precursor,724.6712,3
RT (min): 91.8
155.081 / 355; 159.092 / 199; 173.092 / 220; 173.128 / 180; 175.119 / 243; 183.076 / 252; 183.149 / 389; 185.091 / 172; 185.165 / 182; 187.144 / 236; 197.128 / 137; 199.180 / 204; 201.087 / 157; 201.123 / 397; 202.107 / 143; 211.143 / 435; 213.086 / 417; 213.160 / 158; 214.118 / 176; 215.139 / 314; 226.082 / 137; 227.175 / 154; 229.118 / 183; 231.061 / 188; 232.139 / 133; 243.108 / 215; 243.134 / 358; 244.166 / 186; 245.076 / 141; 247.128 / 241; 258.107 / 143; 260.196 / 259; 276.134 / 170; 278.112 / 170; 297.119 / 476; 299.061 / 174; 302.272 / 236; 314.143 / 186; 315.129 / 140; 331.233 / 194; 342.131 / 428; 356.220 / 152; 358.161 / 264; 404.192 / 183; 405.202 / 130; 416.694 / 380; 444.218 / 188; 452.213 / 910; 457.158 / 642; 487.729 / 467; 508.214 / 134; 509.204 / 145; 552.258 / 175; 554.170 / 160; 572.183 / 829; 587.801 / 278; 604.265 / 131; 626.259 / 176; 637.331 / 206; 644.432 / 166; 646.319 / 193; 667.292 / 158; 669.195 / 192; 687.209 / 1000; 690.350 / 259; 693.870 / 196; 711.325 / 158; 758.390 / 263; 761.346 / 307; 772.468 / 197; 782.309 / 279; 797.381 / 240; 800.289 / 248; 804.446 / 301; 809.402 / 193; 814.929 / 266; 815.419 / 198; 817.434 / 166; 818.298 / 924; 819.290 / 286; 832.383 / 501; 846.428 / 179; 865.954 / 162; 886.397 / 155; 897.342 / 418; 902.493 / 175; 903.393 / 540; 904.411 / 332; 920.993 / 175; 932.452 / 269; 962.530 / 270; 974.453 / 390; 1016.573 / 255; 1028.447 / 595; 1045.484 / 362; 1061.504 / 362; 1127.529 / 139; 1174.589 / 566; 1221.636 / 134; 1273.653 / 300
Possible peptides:
- FQQEIDAAAAVPLPDEDDDL [secure]
Modified residues: none
Error: +0.5 ppm
Intensity explained: 16%
Backbone bonds with an ion: 10 of 19
Source protein: GTP-binding nuclear protein (RAN, D7G7A6)
Protein positions: 194-213
Matched peaks: y2 at 247.13 | y7 at 818.30 | y9 at 1028.45 | b2 at 276.13 | b3 at 404.19 | b5 at 646.32 | b6 at 761.35 | b7 at 832.38 | b9 at 974.45 | b10 at 1045.48 | y2-H2O at 229.12 | y7-H2O at 800.29 | b8-NH3 at 886.40
Another precursor seems to contribute: EANQTLELVLEDHMAAFLK (3+, m/z 724.71): b2 at 201.09 | y2 at 260.20 | b3 at 315.13 | y7 at 817.43 | y9 at 1061.50 | y10 at 1174.59 | y11 at 1273.65

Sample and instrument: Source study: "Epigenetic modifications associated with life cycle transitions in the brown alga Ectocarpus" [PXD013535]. Species sampled: Ectocarpus siliculosus. Sample conditions: strain: Ec32; material: histones from isolated nuclei; extract: acid-extracted histones, SDS-PAGE gel band, protease digest. Protease used: trypsin. The fragmentation method was HCD, and the measurements were made on Q Exactive HF-X.